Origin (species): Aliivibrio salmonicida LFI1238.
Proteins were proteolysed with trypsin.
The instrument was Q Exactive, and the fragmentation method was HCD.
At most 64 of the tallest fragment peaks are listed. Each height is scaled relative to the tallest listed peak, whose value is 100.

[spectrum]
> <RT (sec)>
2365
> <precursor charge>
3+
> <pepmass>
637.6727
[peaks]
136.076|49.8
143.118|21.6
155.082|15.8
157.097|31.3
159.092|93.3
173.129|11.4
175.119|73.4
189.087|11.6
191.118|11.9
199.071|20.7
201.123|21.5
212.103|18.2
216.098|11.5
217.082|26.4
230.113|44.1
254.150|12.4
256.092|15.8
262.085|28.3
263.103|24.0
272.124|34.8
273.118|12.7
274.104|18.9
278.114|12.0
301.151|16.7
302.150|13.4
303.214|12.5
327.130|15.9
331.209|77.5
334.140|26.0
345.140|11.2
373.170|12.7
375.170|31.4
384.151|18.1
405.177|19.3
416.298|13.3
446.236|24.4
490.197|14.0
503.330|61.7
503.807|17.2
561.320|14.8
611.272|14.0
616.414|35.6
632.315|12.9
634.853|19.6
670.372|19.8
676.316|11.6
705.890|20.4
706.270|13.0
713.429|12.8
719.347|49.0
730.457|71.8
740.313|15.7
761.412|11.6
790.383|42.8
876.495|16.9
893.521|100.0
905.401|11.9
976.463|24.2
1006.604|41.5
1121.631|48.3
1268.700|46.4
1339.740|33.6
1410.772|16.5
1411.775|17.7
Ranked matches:
1. VGDTQAAFDIYNLSLKR (confident)
Modifications: none
Chemical formula: C85H135N23O27
Calculated monoisotopic mass: 1909.9898 Da
Mass error: +3.4 ppm
Share of listed intensity explained: 67%
Backbone bonds with an ion: 15 of 16
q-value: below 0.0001
Protein's organism: Aliivibrio salmonicida
Neutral mass: 1909.996 Da
Residues the ladder does not order: V1-G2
Fragment assignments: 175.119 = y1; 303.214 = y2; 416.298 = y3; 503.330 = y4; 616.414 = y5; 730.457 = y6; 893.521 = y7; 1006.604 = y8; 503.807 = y8(2+); 1121.631 = y9; 561.320 = y9(2+); 1268.700 = y10; 634.853 = y10(2+); 1339.740 = y11; 670.372 = y11(2+); 1410.772 = y12; 705.890 = y12(2+); 157.097 = b2; 272.124 = b3; 373.170 = b4; 905.401 = b9; 713.429 = y6-NH3; 876.495 = y7-NH3; 761.412 = y13-NH3(2+); 173.129 = internal LS-CO; 189.087 = internal DT-CO; 199.071 = internal DT-H2O; 201.123 = internal LS; 212.103 = internal TQ-H2O; 217.082 = internal DT; 230.113 = internal TQ; 256.092 = internal GDT-H2O; 263.103 = internal FD; 274.104 = internal GDT; 278.114 = internal YN; 301.151 = internal TQA; 327.130 = internal DTQ-H2O; 334.140 = internal AFD; 345.140 = internal DTQ; 405.177 = internal AAFD; 136.076 = Imm-Y; 1411.775 = y12 iso1